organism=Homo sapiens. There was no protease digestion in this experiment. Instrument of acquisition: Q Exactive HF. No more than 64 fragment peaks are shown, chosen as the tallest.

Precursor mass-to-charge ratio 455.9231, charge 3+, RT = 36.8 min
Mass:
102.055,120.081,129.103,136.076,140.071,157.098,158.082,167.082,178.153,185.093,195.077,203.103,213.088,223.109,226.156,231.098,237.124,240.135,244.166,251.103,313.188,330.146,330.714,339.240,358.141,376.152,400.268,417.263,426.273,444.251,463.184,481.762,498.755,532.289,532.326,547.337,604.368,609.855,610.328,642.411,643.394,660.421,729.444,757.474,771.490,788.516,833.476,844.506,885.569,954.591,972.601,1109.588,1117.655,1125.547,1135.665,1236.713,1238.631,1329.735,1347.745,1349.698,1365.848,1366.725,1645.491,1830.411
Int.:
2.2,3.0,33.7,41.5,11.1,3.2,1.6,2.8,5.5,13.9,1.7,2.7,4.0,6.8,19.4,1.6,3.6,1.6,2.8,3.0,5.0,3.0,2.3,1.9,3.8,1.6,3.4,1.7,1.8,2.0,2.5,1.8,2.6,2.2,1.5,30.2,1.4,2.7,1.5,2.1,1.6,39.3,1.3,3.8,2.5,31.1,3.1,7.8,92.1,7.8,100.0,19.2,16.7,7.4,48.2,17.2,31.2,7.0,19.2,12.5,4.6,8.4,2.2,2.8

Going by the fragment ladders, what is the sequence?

The precursor at m/z 455.9231, charge 3+, has a neutral mass of 1364.747 Da.

y series, read from the C-terminus, starting from water plus a proton (19.018):
y2 244.166: +225.148 = tentatively K + P, order unknown
y3 400.268: +156.102 = R
y4 547.337: +147.069 = F
y5 660.421: +113.084 = L/I
y6 788.516: +128.095 = K
y7 885.569: +97.053 = P
y8 972.601: +87.032 = S
y9 1135.665: +163.064 = Y
y10 1236.713: +101.048 = T
Final y -> MH+: 129.04 = E

Result: ETYSPKLFR<225.148>, incomplete where a mass is shown. L = Leu or Ile.

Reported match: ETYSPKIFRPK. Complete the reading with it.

PK accounts for the 225.148 gap (calc. 225.148).
Calculated mass 1364.745 Da; observed 1364.747 Da.

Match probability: 0.99
Fragment ions: 102.055 a(1), 120.081 imm F, 129.103 y(1)-18, 136.076 imm Y, 157.098 int(SP-28), 167.082 int(SP-18), 185.093 int(SP), 203.103 a(2), 213.088 b(2)-18, 223.109 int(YS-28), 226.156 y(2)-18, 231.098 b(2), 244.166 y(2), 251.103 int(YS), 313.188 int(SPK), 330.714 y(5)(2+), 339.240 int(PKI), 376.152 b(3)-18, 400.268 y(3), 417.263 int(IFR), 426.273 int(SPKI), 463.184 b(4)-18, 547.337 y(4), 609.855 y(10)-18(2+), 610.328 b(10)(2+), 642.411 int(PKIFR), 643.394 y(5)-17, 660.421 y(5), 771.490 y(6)-17, 788.516 y(6), 885.569 y(7), 954.591 y(8)-18, 972.601 y(8), 1117.655 y(9)-18, 1135.665 y(9), 1236.713 y(10)